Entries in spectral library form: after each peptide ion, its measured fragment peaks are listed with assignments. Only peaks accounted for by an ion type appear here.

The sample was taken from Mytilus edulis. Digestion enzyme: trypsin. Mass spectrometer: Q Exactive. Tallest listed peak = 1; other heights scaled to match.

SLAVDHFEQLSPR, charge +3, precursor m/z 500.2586
(110.071;0.308) (H immonium)
(120.080;0.467) (F immonium)
(173.128;1.000) (a2)
(175.118;0.105) (y1)
(183.113;0.042) (b2-H2O)
(201.122;0.236) (b2)
(225.098;0.063) (int DH-CO)
(253.092;0.156) (int DH)
(255.144;0.095) (y2-NH3)
(257.138;0.045) (int HF-CO)
(272.171;0.095) (y2)
(285.133;0.049) (int HF)
(352.161;0.042) (int VDH)
(359.203;0.101) (y3)
(423.197;0.072) (int AVDH)
(472.286;0.092) (y4)
(507.260;0.164) (y8++)
(564.770;0.072) (y9++)
(600.345;0.137) (y5)
(649.823;0.187) (y11++)
(729.384;0.316) (y6)
(876.453;0.460) (y7)
(1013.517;0.084) (y8)
(1128.537;0.106) (y9)
Conf.: 0.99

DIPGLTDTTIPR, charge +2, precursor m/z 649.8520
(127.087;0.127) (int PG-CO)
(155.081;0.840) (int PG)
(158.092;0.077) (y1-NH3)
(175.119;0.286) (y1)
(201.123;1.000) (a2)
(229.118;0.197) (b2)
(255.145;0.151) (y2-NH3)
(268.165;0.292) (int IPG)
(272.172;0.365) (y2)
(369.213;0.083) (int PGLT)
(484.240;0.138) (int PGLTD)
(486.302;0.143) (y4)
(526.789;0.203) (y10-H2O++)
(535.796;0.666) (y10++)
(587.351;0.575) (y5)
(702.378;0.476) (y6)
(803.425;0.985) (y7)
(916.509;0.325) (y8)
(973.531;0.951) (y9)
(1070.586;0.527) (y10)
Conf.: 0.99